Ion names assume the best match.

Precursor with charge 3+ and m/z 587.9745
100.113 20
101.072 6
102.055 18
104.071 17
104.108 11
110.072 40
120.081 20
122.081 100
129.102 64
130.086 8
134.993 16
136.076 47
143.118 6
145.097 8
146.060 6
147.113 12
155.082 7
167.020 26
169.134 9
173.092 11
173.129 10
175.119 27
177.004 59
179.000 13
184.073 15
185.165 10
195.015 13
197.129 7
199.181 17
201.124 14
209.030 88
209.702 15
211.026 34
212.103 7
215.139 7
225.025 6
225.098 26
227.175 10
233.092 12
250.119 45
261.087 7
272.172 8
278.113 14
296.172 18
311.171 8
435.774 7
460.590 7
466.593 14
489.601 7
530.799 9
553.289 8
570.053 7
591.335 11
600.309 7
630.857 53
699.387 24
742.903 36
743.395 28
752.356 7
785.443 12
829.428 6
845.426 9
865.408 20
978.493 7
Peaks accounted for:
175.119: y1 +R
272.172: y2 +P
591.335: y4 +RY
296.172: y4^2
530.799: y9^2
630.857: y11^2 +SL
699.387: y12^2 +H
466.593: y12^3
742.903: y13^2 +S
278.113: b2 +NY
845.426: y7-NH3
261.087: b2-NH3
250.119: a2
110.072: Imm-H
136.076: Imm-Y
Sequence: NYSHSLVVGVDRYPR
Confidence in the match: confident
Calculated mass: 1760.8958 Da
Precursor mass error: +3.3 ppm
Bonds covered: 7 of 14
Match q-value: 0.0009
Precursor neutral mass: 1760.902 Da
Stretches of unproven order: N1-Y2, S5-L6, V7-D11, R12-Y13

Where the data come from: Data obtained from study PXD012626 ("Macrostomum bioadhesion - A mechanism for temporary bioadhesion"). Sampled organism(s): Macrostomum lignano. The sample: strain: DV1. Proteins were proteolysed with trypsin. Peptides were fragmented with HCD and the spectra were recorded on Q Exactive.